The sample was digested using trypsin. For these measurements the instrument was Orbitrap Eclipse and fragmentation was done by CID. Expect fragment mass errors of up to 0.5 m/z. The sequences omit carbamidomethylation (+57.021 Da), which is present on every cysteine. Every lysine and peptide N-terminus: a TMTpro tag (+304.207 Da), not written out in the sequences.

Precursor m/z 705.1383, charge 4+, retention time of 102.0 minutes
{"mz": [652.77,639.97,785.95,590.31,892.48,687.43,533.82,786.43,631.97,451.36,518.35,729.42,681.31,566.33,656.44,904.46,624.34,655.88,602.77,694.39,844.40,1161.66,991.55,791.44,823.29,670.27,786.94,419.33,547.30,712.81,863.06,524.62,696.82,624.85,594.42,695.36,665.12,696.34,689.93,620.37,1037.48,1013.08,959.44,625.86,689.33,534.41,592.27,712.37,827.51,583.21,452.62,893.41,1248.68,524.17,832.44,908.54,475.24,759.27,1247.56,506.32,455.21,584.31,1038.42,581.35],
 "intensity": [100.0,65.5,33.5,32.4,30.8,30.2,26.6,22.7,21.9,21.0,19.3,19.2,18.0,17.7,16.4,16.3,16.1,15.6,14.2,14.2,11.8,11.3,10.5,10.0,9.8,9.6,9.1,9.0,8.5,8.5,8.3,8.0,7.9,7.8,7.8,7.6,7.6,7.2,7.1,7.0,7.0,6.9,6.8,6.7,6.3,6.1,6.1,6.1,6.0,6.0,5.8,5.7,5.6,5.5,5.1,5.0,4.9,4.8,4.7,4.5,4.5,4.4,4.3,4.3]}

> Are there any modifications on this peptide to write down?
Yes, namely oxidation on M8.

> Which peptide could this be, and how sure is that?
DVDKPFLM(ox)PIEDVFTITGR (confidence 0.99)

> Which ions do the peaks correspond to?
- 547.30: y(5)
- 694.39: y(6)
- 908.54: y(8)
- 1037.48: y(9)
- 1247.56: y(11)
- 624.34: y(11)++
- 533.82: b(4)++
- 655.88: b(6)++
- 712.81: b(7)++
- 785.95: b(8)++
- 1013.08: b(12)++
- 695.36: y(6) 13C
- 1038.42: y(9) 13C

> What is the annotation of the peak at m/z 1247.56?
At m/z 1247.56 the ion is y(11), which denotes the last 11 residues (PIEDVFTITGR), charge 1+.

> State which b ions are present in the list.
b4, b6, b7, b8 and b12.

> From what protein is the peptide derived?
Elongation factor Tu (tuf, A0A291QDM5), residues 208 to 226.